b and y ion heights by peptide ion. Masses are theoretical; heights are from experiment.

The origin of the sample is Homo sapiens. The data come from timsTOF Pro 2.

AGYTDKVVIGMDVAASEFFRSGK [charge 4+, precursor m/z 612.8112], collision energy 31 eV
    291.166 : 5.90 = y3
    292.129 : 5.55 = b3
    368.187 : 7.56 = b7++
    371.206 : 4.70 = y6++
    393.177 : 9.06 = b4
    417.721 : 6.15 = b8++
    435.727 : 5.47 = y7++
    447.267 : 11.24 = y4
    474.263 : 4.96 = b9++
    479.243 : 23.89 = y8++
    502.774 : 6.92 = b10++
    508.204 : 10.85 = b5
    514.762 : 33.84 = y9++
    550.280 : 42.02 = y10++
    568.294 : 5.08 = b11++
    594.336 : 17.40 = y5
    599.814 : 19.19 = y11++
    625.808 : 11.11 = b12++
    636.299 : 16.46 = b6
    657.328 : 45.12 = y12++
    675.342 : 7.69 = b13++
    710.861 : 3.93 = b14++
    722.848 : 25.90 = y13++
    735.367 : 90.72 = b7
    741.404 : 22.44 = y6
    746.379 : 6.24 = b15++
    751.359 : 100.00 = y14++
    807.901 : 37.99 = y15++
    834.436 : 86.82 = b8
    854.417 : 2.86 = b17++
    857.435 : 17.74 = y16++
    870.447 : 16.58 = y7
    906.969 : 9.19 = y17++
    947.520 : 6.49 = b9
    957.479 : 46.58 = y8
    971.017 : 7.60 = y18++
    1004.541 : 18.25 = b10
    1028.516 : 41.19 = y9
    1028.530 : 10.38 = y19++
    1079.054 : 3.08 = y20++
    1079.536 : 9.14 = b20++
    1099.553 : 31.42 = y10
    1135.582 : 2.44 = b11
    1198.621 : 3.97 = y11
    1250.609 : 6.02 = b12
    1313.648 : 4.44 = y12
    1349.677 : 0.47 = b13
    1501.710 : 1.84 = y14

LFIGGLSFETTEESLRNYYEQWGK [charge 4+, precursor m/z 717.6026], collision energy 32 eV
    261.160 : 37.21 = b2
    390.214 : 35.50 = y3
    405.693 : 49.83 = y6++
    431.265 : 51.51 = b4
    518.272 : 33.11 = y4
    601.371 : 51.17 = b6
    647.315 : 27.98 = y5
    678.838 : 31.05 = y10++
    688.403 : 26.95 = b7
    722.354 : 32.08 = y11++
    786.876 : 70.31 = y12++
    810.378 : 10.24 = y6
    851.397 : 72.36 = y13++
    901.921 : 40.62 = y14++
    952.445 : 100.00 = y15++
    964.514 : 32.42 = b9
    1016.966 : 35.16 = y16++
    1065.562 : 34.13 = b10
    1090.500 : 38.23 = y17++
    1134.016 : 17.07 = y18++
    1166.609 : 39.94 = b11
    1190.558 : 16.04 = y19++

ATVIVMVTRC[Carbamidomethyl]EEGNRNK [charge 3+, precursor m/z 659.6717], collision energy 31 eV
    385.245 : 15.05 = b4
    423.707 : 19.24 = y7++
    484.313 : 16.19 = b5
    581.773 : 19.43 = y9++
    588.321 : 17.53 = y5
    615.353 : 9.72 = b6
    632.297 : 29.91 = y10++
    681.831 : 54.30 = y11++
    695.347 : 9.72 = b12++
    714.422 : 8.19 = b7
    717.364 : 24.00 = y6
    747.351 : 34.47 = y12++
    796.885 : 100.00 = y13++
    846.406 : 19.43 = y7
    853.427 : 46.48 = y14++
    902.961 : 33.33 = y15++
    953.485 : 4.19 = y16++
    1006.437 : 13.90 = y8

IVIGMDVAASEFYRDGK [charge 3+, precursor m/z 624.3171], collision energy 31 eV
    213.160 : 23.25 = b2
    326.244 : 27.64 = b3
    383.265 : 17.83 = b4
    393.201 : 26.10 = y6++
    457.722 : 26.37 = y7++
    475.262 : 17.57 = y4
    501.238 : 8.78 = y8++
    536.757 : 26.61 = y9++
    572.275 : 59.96 = y10++
    621.809 : 25.83 = y11++
    629.333 : 22.22 = b6
    638.326 : 20.67 = y5
    679.323 : 35.13 = y12++
    728.401 : 19.90 = b7
    744.843 : 17.57 = y13++
    773.354 : 35.13 = y14++
    785.394 : 21.96 = y6
    829.896 : 100.00 = y15++
    879.430 : 24.04 = y16++
    914.437 : 12.15 = y7
    1001.469 : 29.98 = y8
    1072.506 : 15.50 = y9
    1143.543 : 33.33 = y10
    1242.611 : 8.01 = y11
    1357.638 : 30.49 = y12

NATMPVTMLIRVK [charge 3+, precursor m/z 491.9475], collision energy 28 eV
    246.181 : 8.36 = y2
    287.135 : 16.55 = b3
    380.249 : 21.47 = y6++
    402.282 : 18.36 = y3
    418.175 : 17.38 = b4
    430.773 : 15.25 = y7++
    480.307 : 18.69 = y8++
    515.228 : 10.82 = b5
    515.366 : 36.72 = y4
    528.834 : 100.00 = y9++
    594.354 : 19.51 = y10++
    614.297 : 14.43 = b6
    628.450 : 45.73 = y5
    715.344 : 12.95 = b7
    759.491 : 16.55 = y6
    860.539 : 55.57 = y7
    959.607 : 17.38 = y8
    1056.660 : 20.17 = y9
    1187.700 : 7.70 = y10

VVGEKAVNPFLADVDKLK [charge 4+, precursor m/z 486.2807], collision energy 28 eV
    503.319 : 47.92 = y4
    521.290 : 47.92 = b10++
    573.332 : 48.39 = y10++
    584.340 : 47.92 = b6
    602.387 : 57.62 = y5
    717.414 : 54.83 = y6
    788.451 : 100.00 = y7
    901.535 : 57.62 = y8
    1048.604 : 30.88 = y9

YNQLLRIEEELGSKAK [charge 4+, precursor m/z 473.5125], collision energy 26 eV
    217.142 : 27.42 = y4++
    218.150 : 13.64 = y2
    245.653 : 21.63 = y5++
    278.114 : 16.59 = b2
    302.195 : 20.59 = y6++
    346.245 : 16.59 = y3
    394.724 : 13.93 = b6++
    406.172 : 18.37 = b3
    433.277 : 14.97 = y4
    451.266 : 14.66 = b7++
    490.298 : 100.00 = y5
    495.759 : 20.89 = y9++
    515.788 : 11.41 = b8++
    519.256 : 17.77 = b4
    552.301 : 19.41 = y10++
    580.309 : 7.56 = b9++
    603.382 : 50.54 = y6
    630.351 : 19.26 = y11++
    686.893 : 22.22 = y12++
    732.425 : 15.41 = y7
    743.435 : 35.69 = y13++
    788.441 : 15.11 = b6
    807.465 : 5.78 = y14++
    861.468 : 17.33 = y8
    864.486 : 9.63 = y15++
    901.525 : 12.74 = b7
    990.510 : 6.67 = y9
    1030.568 : 7.41 = b8
    1103.594 : 4.30 = y10
    1159.611 : 5.04 = b9
    1288.653 : 5.18 = b10

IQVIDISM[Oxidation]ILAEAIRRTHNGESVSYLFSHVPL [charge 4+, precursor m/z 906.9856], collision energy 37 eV
    229.155 : 100.00 = y2
    242.150 : 44.07 = b2
    341.218 : 53.86 = b3
    454.302 : 77.64 = b4
    569.329 : 57.32 = b5
    682.413 : 44.75 = b6
    1062.562 : 50.34 = y9
    1213.686 : 29.37 = b11
    1248.662 : 46.14 = y11

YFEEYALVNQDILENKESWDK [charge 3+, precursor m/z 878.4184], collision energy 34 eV
    440.182 : 100.00 = b3
    732.288 : 50.00 = b5
    752.868 : 67.68 = y12++
    792.389 : 43.07 = y6
    803.325 : 52.29 = b6
    809.889 : 89.21 = y13++
    859.423 : 43.07 = y14++
    915.965 : 66.94 = y15++
    916.409 : 44.60 = b7
    951.484 : 49.22 = y16++
    1033.016 : 73.83 = y17++
    1097.537 : 65.38 = y18++
    1162.058 : 71.53 = y19++

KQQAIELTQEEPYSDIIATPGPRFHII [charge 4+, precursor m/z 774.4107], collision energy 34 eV
    385.219 : 37.11 = b3
    456.761 : 10.48 = b8++
    468.774 : 49.78 = y8++
    520.790 : 44.97 = b9++
    554.817 : 68.12 = y10++
    569.341 : 30.57 = b5
    585.312 : 68.12 = b10++
    611.359 : 52.39 = y11++
    649.833 : 45.41 = b11++
    667.901 : 43.24 = y12++
    698.359 : 15.28 = b12++
    698.383 : 41.92 = b6
    725.414 : 55.47 = y13++
    768.930 : 50.20 = y14++
    811.467 : 56.79 = b7
    850.462 : 82.96 = y15++
    880.921 : 24.45 = b15++
    898.988 : 100.00 = y16++
    912.515 : 82.08 = b8
    936.541 : 42.80 = y8
    937.463 : 42.80 = b16++
    963.510 : 52.39 = y17++
    1028.031 : 41.92 = y18++
    1029.523 : 37.55 = b18++
    1037.589 : 32.74 = y9
    1040.573 : 31.01 = b9
    1108.626 : 28.83 = y10
    1169.616 : 28.83 = b10
    1221.710 : 24.02 = y11
    1298.659 : 25.32 = b11
    1395.711 : 16.59 = b12
    1699.917 : 10.48 = y15

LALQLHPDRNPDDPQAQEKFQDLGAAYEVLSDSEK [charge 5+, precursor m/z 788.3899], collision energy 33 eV
    339.669 : 46.02 = y6++
    363.187 : 72.17 = y3
    426.271 : 55.66 = b4
    453.724 : 42.60 = y8++
    478.214 : 31.81 = y4
    535.256 : 81.84 = y9++
    565.246 : 45.46 = y5
    579.823 : 72.17 = b10++
    676.414 : 30.69 = b6
    678.330 : 54.54 = y6
    777.399 : 64.79 = y7
    891.450 : 60.21 = b16++
    906.441 : 100.00 = y8
    1044.595 : 25.00 = b9
    1069.505 : 32.96 = y9
    1140.542 : 44.90 = y10
    1227.095 : 50.00 = y22++
    1268.600 : 30.10 = y12
    1284.609 : 18.75 = y23++
    1335.667 : 40.33 = b23++
    1399.696 : 34.67 = b25++

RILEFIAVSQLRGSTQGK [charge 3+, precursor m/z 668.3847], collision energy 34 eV
    332.193 : 33.33 = y3
    422.258 : 51.27 = b7++
    512.319 : 38.45 = b4
    515.308 : 25.63 = b9++
    531.289 : 44.43 = y10++
    577.294 : 58.11 = y6
    659.388 : 100.00 = b5
    733.395 : 27.78 = y7
    742.441 : 63.23 = b13++
    772.472 : 56.01 = b6
    836.481 : 35.03 = b15++
    843.509 : 37.60 = b7
    846.479 : 34.62 = y8
    900.510 : 57.71 = b16++
    929.021 : 42.31 = b17++
    942.577 : 4.27 = b8
    1061.570 : 27.78 = y10
    1160.638 : 35.47 = y11
    1231.675 : 41.87 = y12